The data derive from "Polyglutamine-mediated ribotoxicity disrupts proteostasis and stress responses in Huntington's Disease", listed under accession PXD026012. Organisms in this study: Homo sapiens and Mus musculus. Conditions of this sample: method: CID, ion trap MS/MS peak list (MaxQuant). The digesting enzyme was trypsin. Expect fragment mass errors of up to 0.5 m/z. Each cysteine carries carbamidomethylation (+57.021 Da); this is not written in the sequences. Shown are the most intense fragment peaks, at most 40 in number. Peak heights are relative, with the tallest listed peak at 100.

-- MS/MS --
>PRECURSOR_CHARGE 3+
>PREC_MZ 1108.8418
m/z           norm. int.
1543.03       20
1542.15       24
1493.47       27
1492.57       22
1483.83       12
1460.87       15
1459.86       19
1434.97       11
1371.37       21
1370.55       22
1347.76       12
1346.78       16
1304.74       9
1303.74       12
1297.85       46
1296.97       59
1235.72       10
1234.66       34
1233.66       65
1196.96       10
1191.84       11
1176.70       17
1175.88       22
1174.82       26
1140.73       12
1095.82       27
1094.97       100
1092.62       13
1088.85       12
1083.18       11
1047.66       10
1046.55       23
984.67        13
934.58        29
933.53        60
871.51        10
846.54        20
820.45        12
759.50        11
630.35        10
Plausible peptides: {"[Carbamyl]-AKVDEFPLCGHMVSDEYEQLSSEALEAAR": "55%", "AK[Carbamyl]VDEFPLCGHMVSDEYEQLSSEALEAAR": "35%"}
The fragments leave the site open.
Precursor neutral mass: 3323.504 Da
Marked peaks for the leading candidate: 630.35: y(6) | 759.50: y(7) | 846.54: y(8) | 933.53: y(9) | 934.58: y(9) isotope | 1046.55: y(10) | 1047.66: y(10) isotope | 1083.18: y(19)(2+) | 1174.82: y(11) | 1175.88: y(11) isotope | 1191.84: y(21)(2+) | 1196.96: b(20)(2+) | 1296.97: y(23)(2+) | 1303.74: y(12) | 1304.74: y(12) isotope | 1370.55: y(24)(2+) | 1434.97: y(25)(2+) | 1492.57: y(26)(2+) | 1542.15: y(27)(2+)